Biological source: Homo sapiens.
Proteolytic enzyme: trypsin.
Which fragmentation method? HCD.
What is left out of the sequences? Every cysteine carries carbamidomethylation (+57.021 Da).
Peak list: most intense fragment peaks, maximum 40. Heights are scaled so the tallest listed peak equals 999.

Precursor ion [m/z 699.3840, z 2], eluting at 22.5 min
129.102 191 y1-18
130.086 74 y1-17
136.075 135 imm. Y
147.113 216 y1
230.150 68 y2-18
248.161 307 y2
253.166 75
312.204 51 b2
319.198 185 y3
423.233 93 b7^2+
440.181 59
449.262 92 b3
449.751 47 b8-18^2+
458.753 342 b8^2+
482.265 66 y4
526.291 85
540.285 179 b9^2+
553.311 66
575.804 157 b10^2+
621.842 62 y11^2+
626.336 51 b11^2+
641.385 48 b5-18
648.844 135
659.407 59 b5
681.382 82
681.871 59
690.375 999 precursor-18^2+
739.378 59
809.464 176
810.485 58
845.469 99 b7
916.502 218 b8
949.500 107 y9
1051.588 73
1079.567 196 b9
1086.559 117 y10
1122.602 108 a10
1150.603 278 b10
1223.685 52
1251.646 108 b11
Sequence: [Acetyl]-LRHPLGEAYATK [confident]
Modifications: acetylation on the N-terminus
Molecular formula: C63H100N18O18
Calculated mass: 1396.7463 Da
Matched intensity: 83%
Source protein: Haloacid dehalogenase-like hydrolase domain-containing protein 3 (HDHD3, Q9BSH5)
Protein positions: 21-32
Organism: Homo sapiens
Residues whose order the peaks leave open: P4-L5, G6-E7